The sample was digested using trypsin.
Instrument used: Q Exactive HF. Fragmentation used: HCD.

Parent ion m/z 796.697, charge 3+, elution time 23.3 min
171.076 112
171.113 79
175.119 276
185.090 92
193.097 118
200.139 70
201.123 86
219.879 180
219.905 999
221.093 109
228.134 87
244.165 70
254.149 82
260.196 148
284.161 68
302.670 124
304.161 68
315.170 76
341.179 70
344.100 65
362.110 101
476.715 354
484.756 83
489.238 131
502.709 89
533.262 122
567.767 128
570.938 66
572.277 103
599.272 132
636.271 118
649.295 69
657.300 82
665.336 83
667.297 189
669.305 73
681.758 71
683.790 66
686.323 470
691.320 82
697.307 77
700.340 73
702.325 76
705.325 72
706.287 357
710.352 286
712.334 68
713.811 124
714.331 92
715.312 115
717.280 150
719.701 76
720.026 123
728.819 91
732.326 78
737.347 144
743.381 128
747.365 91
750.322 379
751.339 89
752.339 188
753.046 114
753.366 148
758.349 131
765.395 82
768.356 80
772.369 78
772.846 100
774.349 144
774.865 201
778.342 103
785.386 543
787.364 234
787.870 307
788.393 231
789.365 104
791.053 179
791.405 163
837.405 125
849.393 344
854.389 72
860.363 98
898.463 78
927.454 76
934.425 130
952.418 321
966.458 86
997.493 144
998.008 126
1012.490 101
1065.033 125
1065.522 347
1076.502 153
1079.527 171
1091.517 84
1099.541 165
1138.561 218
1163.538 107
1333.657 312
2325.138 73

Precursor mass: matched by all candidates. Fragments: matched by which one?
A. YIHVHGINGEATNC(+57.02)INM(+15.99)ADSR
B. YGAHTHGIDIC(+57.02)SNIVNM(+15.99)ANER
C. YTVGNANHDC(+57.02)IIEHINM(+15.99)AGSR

B

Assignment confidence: very high
Fragment assignments: 175.12 -> y(1), 304.16 -> y(2), 489.24 -> y(4), 636.27 -> y(5), 750.32 -> y(6), 849.39 -> y(7), 1076.50 -> y(9), 1163.54 -> y(10), 221.09 -> b(2), 667.30 -> b(6), 837.41 -> b(8), 952.42 -> b(9), 476.72 -> b(9)(2+), 1065.52 -> b(10), 533.26 -> b(10)(2+), 713.81 -> b(13)(2+), 572.28 -> y(5)-64, 686.32 -> y(6)-64, 785.39 -> y(7)-64, 649.30 -> b(6)-18, 934.43 -> b(9)-18, 193.10 -> a(2), 344.10 -> C(+57.02)SN-18 internal, 362.11 -> C(+57.02)SN internal